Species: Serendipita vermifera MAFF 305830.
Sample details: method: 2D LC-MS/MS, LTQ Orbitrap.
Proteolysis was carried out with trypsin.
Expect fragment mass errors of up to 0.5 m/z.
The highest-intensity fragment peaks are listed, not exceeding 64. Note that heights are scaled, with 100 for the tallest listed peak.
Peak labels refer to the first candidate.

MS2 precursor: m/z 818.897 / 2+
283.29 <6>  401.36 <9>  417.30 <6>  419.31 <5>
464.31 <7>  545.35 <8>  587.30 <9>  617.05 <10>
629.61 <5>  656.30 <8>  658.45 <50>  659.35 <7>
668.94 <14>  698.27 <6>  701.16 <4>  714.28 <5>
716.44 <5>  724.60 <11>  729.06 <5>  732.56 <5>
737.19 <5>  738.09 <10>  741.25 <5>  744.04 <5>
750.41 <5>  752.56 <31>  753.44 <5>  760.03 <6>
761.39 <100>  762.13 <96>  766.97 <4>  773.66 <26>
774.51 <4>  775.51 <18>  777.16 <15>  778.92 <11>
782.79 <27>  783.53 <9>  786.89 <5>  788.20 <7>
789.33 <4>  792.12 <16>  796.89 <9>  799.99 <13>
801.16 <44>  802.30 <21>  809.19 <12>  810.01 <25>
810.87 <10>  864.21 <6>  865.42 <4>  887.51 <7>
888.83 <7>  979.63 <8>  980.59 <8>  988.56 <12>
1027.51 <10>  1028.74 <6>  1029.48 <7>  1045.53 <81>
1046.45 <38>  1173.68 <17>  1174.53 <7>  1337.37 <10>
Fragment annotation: 283.29 is b3-H2O | 417.30 is y3 | 464.31 is b4 | 545.35 is y4 | 587.30 is y10++ | 658.45 is y5 | 659.35 is y5 isotope | 668.94 is y11++ | 750.41 is b7 | 752.56 is y13-H2O++ | 761.39 is y13++ | 773.66 is y6 | 774.51 is y6 isotope | 810.01 is precursor-H2O++ | 887.51 is y7 | 988.56 is y8 | 1027.51 is y9-H2O | 1045.53 is y9 | 1046.45 is y9 isotope | 1173.68 is y10 | 1174.53 is y10 isotope
Rank 1: DGQYKGTNDLQLER (high, 99%)
PTMs: none; Calculated mass: 1635.7853 Da; Matched intensity: 49%; Cleavages seen: 10 of 13; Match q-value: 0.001; Taxon: Serendipita vermifera; Neutral mass: 1635.779 Da; Order not fixed by the main ion series: G2-Q3, L12-R14